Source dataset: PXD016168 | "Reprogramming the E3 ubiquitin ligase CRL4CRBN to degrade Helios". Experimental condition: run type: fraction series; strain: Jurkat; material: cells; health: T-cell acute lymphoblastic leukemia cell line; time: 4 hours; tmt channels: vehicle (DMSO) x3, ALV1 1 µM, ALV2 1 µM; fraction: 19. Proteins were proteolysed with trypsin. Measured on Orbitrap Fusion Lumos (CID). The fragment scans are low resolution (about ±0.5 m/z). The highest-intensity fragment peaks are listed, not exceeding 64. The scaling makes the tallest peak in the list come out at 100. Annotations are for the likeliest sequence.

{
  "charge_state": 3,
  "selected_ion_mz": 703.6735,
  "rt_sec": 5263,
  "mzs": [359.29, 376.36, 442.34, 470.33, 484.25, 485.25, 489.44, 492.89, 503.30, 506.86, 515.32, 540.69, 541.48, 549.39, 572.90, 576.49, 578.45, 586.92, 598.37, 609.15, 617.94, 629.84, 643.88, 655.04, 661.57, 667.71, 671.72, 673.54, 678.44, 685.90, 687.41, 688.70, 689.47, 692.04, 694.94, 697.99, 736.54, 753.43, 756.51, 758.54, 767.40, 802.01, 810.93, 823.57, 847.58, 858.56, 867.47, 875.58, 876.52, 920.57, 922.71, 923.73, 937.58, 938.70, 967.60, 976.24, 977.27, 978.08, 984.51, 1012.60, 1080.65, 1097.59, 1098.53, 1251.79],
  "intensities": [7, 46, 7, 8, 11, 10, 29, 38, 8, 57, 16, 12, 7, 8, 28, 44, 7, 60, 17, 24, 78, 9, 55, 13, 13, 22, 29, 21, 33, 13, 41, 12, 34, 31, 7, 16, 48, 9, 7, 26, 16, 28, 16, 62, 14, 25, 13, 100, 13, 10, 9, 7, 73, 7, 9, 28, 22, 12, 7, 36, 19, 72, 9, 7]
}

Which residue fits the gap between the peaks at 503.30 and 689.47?
That is a gap of 186.17, so it matches tryptophan (W) (residue mass 186.08).

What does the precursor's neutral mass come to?
Neutral mass: 2107.999 Da; formula: (m/z − 1.00728) × 3.

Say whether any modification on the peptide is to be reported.
Yes, it carries a TMT 6/10/11-plex tag on the N-terminus, carbamidomethylation on C7, carbamidomethylation on C10 and a TMT 6/10/11-plex tag on K13.

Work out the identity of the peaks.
{"b1": 359.29, "y1": 376.36, "y2": 489.44, "b3": 503.30, "b6^2": 506.86, "y7^2": 549.39, "y3": 576.49, "b7^2": 586.92, "y8^2": 617.94, "b8^2": 643.88, "b9-H2O^2": 678.44, "b9^2": 687.41, "b4": 689.47, "precursor-H2O^3": 697.99, "y4": 736.54, "b10-H2O^2": 758.54, "b10^2": 767.40, "b11-H2O^2": 802.01, "b11^2": 810.93, "y5": 823.57, "y11^2": 847.58, "b5": 875.58, "b5 13C": 876.52, "y6-NH3": 920.57, "y6": 937.58, "y6 13C": 938.70, "b6": 1012.60, "y7": 1097.59, "y7 13C": 1098.53}

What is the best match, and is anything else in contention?
(tmt)-EGSWWHC(cam)NSC(cam)SLK(tmt)
ID confidence: 99%
Close rivals: nothing close

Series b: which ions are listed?
b1, b3, b4, b5, b6, b7, b8, b9, b10 and b11.